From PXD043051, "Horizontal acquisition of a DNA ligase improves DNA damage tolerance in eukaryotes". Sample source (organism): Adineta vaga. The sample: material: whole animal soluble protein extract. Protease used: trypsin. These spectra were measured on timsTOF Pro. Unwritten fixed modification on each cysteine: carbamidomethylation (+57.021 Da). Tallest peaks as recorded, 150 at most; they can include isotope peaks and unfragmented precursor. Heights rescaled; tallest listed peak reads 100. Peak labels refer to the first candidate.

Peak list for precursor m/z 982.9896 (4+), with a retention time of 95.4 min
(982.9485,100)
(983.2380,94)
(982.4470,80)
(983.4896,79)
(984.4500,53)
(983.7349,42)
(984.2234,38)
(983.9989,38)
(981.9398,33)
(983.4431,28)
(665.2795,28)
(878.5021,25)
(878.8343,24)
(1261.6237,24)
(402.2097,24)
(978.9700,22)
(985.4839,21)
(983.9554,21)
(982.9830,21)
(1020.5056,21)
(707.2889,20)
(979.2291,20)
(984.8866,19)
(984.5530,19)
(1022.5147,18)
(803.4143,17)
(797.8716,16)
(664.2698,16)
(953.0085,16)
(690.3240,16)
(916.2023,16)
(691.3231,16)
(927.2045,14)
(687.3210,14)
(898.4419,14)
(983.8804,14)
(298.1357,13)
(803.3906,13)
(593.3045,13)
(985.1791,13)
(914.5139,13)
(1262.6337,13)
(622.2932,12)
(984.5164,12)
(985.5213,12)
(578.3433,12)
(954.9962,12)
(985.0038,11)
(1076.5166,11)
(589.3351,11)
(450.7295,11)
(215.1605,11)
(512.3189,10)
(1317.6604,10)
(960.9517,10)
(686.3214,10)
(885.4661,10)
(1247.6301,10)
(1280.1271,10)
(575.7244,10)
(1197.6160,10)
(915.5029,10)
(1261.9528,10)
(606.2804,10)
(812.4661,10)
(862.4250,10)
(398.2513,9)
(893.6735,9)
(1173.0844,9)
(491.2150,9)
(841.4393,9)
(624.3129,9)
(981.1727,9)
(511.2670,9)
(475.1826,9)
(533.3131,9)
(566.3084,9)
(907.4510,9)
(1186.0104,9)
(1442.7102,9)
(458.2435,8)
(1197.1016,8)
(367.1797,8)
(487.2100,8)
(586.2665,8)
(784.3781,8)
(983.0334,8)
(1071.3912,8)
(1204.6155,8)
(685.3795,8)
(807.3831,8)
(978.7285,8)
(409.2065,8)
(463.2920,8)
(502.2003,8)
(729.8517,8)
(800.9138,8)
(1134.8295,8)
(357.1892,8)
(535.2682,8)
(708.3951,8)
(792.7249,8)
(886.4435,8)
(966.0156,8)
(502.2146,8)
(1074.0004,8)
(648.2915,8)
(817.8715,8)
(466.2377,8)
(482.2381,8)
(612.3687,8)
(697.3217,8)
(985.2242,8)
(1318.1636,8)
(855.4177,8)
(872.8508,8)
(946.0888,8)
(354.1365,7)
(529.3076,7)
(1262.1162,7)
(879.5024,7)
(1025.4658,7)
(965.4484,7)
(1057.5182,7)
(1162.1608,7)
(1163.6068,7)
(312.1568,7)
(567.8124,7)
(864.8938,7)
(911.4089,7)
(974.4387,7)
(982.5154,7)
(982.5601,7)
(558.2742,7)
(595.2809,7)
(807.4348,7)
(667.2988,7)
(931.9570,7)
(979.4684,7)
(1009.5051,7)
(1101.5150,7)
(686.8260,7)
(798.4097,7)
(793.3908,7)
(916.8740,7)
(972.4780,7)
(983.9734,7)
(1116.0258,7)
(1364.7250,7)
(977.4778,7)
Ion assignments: 409.2065 = y3 +FDK | 690.3240 = y6 +GSH | 803.4143 = y7 +L | 402.2097 = y7 2+ | 648.2915 = y11 2+ | 1116.0258 = y19 2+ | 708.3951 = b6 | 622.2932 = b10 2+ | 686.3214 = b11 2+ +Q | 793.3908 = b13 2+ +LT | 1317.6604 = b22 2+ | 1261.6237 = b32 3+ | 784.3781 = b13-H2O 2+ | 978.7285 = precursor-NH3 4+ | 982.9830 = precursor 4+ | 686.8260 = b11 2+ iso1 | 983.2380 = precursor 4+ iso1 | 983.4896 = precursor 4+ iso2 | 983.7349 = precursor 4+ iso3 | 1261.9528 = b32 3+ iso1 | 1318.1636 = b22 2+ iso1
Peptide call: NLIHVMYENEQLTLTNHELVELFTEDLGSHFDK, probable, 90%
PTMs: none | Elemental formula: C175H266N44O57S | Theoretical neutral mass: 3927.8989 Da | Precursor error: +7.7 ppm | Explained intensity: 21% | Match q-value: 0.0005 | Stretches of unproven order: N1-M6, Y7-E10, L12-T13, T15-L22, F23-D26, G28-H30, F31-D32